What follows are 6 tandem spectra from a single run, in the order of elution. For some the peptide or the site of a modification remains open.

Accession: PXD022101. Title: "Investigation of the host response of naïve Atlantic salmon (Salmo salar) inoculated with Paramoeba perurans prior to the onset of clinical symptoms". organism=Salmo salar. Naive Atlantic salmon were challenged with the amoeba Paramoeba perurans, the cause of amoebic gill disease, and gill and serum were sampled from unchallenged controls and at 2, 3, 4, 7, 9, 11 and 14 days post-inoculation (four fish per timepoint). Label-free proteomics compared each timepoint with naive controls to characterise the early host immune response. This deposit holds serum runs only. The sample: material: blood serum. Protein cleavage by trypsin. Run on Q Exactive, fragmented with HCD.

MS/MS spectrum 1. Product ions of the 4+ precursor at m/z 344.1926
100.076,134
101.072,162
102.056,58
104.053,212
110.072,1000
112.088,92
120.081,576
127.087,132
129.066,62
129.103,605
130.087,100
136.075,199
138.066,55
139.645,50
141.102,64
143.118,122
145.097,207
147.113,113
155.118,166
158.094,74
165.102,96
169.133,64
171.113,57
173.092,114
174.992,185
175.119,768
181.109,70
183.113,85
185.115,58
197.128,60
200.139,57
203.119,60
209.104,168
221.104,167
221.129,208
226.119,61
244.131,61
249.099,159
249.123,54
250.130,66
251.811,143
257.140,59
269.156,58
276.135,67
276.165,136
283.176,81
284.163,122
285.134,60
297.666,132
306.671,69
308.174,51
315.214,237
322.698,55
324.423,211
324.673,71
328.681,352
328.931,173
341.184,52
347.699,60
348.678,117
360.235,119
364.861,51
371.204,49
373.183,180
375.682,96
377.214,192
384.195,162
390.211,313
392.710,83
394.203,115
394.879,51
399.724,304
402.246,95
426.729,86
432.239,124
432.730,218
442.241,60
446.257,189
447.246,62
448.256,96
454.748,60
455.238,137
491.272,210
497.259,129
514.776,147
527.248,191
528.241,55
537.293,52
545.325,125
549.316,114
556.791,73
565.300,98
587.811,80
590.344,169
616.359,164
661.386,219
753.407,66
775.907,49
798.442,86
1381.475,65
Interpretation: KATFQHAVMK(+57.02)R
Estimated confidence: 0.75
Close rivals: none in contention
Ion assignments: imm. H 110.072, y(1) 175.119, imm. F 120.081, y(6)++ 399.724, y(5) 661.386, imm. M 104.053, y(3) 491.272, y(5)+++ 221.129, y(4) 590.344, b(7)-NH3++ 384.195, imm. Q 101.072, y(7)-NH3++ 455.238, b(3)-NH3 284.163, y(2) 360.235, b(6)-NH3++ 348.678, b(4) 448.256, imm. R-NH3 112.088, y(6) 798.442, b(2)-NH3 183.113, b(7)++ 392.710, b(3)-H2O 283.176, y(9)++ 587.811, y(1)-NH3 158.094, b(8)++ 442.241, b(2) 200.139, y(8)++ 537.293, internal-HAV 308.174

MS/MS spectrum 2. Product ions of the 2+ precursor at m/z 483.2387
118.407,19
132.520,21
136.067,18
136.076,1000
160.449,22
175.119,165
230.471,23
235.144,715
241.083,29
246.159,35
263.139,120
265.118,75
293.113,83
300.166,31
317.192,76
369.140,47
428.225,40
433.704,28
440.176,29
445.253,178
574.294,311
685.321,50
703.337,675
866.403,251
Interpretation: VYEEQAAR
Estimated confidence: 0.99
Close rivals: none in contention
Calculated monoisotopic mass: 964.4614 Da
Peptide ends: one end was not made by the enzyme
Ion assignments: imm. Y 136.076, a(2) 235.144, y(6) 703.337, y(5) 574.294, y(7) 866.403, y(4) 445.253, y(1) 175.119, b(2) 263.139, internal-YE 293.113, y(3) 317.192, internal-YE-CO 265.118, y(6)-H2O 685.321, y(4)-NH3 428.225, y(2) 246.159, y(3)-NH3 300.166, y(7)++ 433.704

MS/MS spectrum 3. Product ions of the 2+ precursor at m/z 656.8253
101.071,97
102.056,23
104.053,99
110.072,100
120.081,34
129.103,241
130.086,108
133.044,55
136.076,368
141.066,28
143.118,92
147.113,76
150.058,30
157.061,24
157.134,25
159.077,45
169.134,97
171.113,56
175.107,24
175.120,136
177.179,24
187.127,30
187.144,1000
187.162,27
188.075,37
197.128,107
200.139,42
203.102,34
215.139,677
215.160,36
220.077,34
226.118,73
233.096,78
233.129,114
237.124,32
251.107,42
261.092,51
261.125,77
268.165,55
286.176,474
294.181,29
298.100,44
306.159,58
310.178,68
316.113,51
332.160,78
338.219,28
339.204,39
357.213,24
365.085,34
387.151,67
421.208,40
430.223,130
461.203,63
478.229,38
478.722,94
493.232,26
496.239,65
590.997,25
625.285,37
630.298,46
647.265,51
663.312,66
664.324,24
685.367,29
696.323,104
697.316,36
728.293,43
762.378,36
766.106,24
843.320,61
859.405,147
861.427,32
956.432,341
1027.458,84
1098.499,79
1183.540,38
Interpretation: TLAAPYAEE(+57.02)YK
Estimated confidence: 0.70
Close rivals: none in contention
Ion assignments: a(2) 187.144, b(2) 215.139, b(3) 286.176, imm. Y 136.076, y(7) 956.432, y(1)-H2O 129.103, internal-PY-CO 233.129, y(1)-NH3 130.086, b(2)-H2O 197.128, y(5) 696.323, y(7)++ 478.722, y(8) 1027.458, y(9) 1098.499, internal-APY 332.160, internal-PY 261.125, y(1) 147.113, y(2) 310.178, internal-AEE(+57.02) 387.151, y(3) 496.239, internal-PYAE 461.203, b(3)-H2O 268.165, internal-EE(+57.02) 316.113, internal-PYAEE(+57.02) 647.265, b(4)-H2O 339.204, y(3)-H2O 478.229, y(4) 625.285, b(4) 357.213, imm. E 102.056

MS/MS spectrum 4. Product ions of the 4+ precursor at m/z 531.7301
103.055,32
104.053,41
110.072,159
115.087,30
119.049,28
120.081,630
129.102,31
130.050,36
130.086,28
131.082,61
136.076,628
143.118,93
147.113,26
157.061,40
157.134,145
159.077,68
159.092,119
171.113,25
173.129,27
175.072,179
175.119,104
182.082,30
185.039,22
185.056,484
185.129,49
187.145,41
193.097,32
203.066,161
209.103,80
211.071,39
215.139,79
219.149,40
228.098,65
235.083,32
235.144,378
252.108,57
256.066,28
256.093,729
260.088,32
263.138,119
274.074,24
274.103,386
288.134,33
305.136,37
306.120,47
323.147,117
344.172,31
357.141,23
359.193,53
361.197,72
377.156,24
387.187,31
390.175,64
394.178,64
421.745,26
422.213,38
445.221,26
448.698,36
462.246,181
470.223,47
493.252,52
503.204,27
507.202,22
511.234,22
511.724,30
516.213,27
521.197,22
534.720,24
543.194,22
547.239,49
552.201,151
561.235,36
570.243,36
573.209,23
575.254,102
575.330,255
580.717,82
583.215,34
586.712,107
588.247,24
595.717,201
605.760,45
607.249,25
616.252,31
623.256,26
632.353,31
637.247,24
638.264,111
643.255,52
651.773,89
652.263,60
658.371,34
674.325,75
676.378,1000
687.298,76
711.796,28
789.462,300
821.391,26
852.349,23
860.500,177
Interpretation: YVASGDSAAAGDSLFVANHAY plus a calcium ion in place of two protons (+37.947 Da), site not determined
Estimated confidence: 0.75
Close rivals: none in contention
Ion assignments: internal-DSA-H2O 256.093, imm. F 120.081, imm. Y 136.076, internal-DSA 274.103, a(2) 235.144, imm. H 110.072, b(2) 263.138, internal-ANH 323.147, y(5) 575.254, y(12)++ 651.773, y(13)++ 687.298, y(6) 674.325, y(3) 390.175, y(12)-NH3++ 643.255, internal-VANH 422.213, y(5)++ 288.134, internal-SGD 260.088, y(11)++ 616.252, y(1) 182.082, y(7) 821.391, y(11)-H2O++ 607.249, y(17)++ 852.349

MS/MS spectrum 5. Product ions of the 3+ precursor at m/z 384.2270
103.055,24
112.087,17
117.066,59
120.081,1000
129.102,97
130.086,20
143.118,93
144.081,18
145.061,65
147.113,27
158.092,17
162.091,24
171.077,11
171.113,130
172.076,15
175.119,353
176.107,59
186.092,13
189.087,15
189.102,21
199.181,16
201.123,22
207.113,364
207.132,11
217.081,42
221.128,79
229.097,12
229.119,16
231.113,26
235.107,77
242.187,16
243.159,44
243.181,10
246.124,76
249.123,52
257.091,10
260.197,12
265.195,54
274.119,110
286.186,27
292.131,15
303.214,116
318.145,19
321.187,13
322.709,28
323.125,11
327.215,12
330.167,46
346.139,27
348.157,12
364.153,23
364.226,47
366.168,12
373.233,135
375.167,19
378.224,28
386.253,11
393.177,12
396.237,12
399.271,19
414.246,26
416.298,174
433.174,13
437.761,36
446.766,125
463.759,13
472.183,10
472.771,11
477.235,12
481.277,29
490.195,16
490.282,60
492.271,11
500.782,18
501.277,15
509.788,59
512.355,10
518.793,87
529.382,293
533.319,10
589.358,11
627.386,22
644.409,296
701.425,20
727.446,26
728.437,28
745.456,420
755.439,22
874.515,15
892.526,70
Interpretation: KETDFLRLK selected as M+1
Estimated confidence: 0.65
Close rivals: KETFDLRLK selected as M+1 (confidence 0.35)
The peaks leave doubt about the order of one residue pair.
Ion assignments (top candidate): imm. F 120.081, y(4) 529.382, y(3) 416.298, y(7)++ 446.766, y(1)-H2O 129.102, y(7) 892.526, y(4)++ 265.195, y(7)-H2O++ 437.761, y(1) 147.113, internal-TDF-H2O 346.139, internal-TDF 364.153, y(1)-NH3 130.086, y(3)-NH3 399.271, imm. R-NH3 112.087, y(2)-H2O 242.187, y(7)-H2O 874.515, y(2) 260.197, b(4)-NH3++ 229.097, internal-TDFL 477.235, y(4)-NH3 512.355

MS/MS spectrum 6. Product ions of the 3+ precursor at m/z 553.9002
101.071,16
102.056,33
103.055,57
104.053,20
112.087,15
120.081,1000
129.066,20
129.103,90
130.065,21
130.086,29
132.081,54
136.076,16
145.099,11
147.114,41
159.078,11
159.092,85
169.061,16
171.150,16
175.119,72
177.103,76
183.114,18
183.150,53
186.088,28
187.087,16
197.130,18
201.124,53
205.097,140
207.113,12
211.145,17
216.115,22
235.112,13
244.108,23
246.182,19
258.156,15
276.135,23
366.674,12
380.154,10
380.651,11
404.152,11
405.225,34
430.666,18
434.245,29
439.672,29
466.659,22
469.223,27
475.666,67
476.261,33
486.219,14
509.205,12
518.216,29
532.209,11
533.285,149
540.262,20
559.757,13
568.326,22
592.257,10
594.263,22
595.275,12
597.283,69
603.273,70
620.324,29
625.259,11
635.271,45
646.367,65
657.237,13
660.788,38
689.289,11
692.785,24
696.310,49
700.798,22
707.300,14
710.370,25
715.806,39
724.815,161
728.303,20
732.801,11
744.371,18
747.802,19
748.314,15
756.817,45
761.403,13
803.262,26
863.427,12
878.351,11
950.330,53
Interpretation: FGADSFGMDLGAFM(+15.99)R with a sodium ion in place of a proton (+21.982 Da); the site is not settled
Estimated confidence: 0.90
Close rivals: none in contention
Ion assignments: imm. F 120.081, y(14)-CH4SO++ 724.815, y(5)-CH4SO 533.285, b(2) 205.097, a(2) 177.103, y(1) 175.119, y(11)-CH4SO++ 603.273, y(5) 597.283, y(6)-CH4SO 646.367, b(9) 950.330, y(13)-CH4SO++ 696.310, y(11)++ 635.271, y(14)++ 756.817, y(12)-CH4SO++ 660.788, y(3)-CH4SO 405.225, y(4)-CH4SO 476.261, y(9)++ 518.216, y(3) 469.223, y(6) 710.370, y(12)++ 692.785, b(3) 276.135, imm. M 104.053, internal-GA 129.066, y(13)++ 728.303, y(4) 540.262, y(14)-H2O++ 747.802, b(2)-H2O 187.087, internal-GA-CO 101.071, y(14)-NH3++ 748.314, y(2)-CH4SO 258.156, imm. R-NH3 112.087, y(9)-CH4SO++ 486.219, y(3)++ 235.112, b(6) 625.259